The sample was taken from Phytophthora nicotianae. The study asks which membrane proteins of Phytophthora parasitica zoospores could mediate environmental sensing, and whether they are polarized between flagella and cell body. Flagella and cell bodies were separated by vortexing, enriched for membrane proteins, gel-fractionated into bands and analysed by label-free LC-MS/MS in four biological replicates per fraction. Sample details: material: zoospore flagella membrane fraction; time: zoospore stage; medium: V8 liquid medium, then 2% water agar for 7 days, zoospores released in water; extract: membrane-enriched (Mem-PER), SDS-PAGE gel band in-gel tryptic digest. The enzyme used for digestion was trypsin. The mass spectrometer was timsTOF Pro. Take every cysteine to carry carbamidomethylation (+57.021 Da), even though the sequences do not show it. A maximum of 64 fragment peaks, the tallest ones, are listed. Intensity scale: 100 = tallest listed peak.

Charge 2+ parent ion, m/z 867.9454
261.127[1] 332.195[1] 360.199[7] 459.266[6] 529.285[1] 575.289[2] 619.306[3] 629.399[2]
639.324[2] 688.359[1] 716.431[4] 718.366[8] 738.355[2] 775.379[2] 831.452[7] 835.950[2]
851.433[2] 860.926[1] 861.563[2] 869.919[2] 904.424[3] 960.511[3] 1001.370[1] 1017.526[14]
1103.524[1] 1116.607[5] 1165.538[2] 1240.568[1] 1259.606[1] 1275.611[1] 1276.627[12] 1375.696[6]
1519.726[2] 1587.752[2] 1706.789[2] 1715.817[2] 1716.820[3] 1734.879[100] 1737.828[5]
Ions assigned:
y6	629.399
y7	716.431
y8	831.452
y9	960.511
y10	1017.526
y11	1116.607
y12	1276.627
y13	1375.696
y13^2	688.359
b2	261.127
b3	360.199
b4	459.266
b5	619.306
b6	718.366
b7	775.379
b8	904.424
y12-17	1259.606
a3	332.195
prec-64^2	835.950
prec	1734.879
Putative peptide: M(+15.99)LVVCVGEN(+0.98)SQAGIIK (prob. 98%)
Elemental formula: C73H127N19O25S2
Monoisotopic mass: 1733.8692 Da
Matched intensity: 84%
Bond coverage: 9 of 15
Precursor neutral mass: 1733.876 Da
Residues the ladder does not order: M1-L2, Q11-K16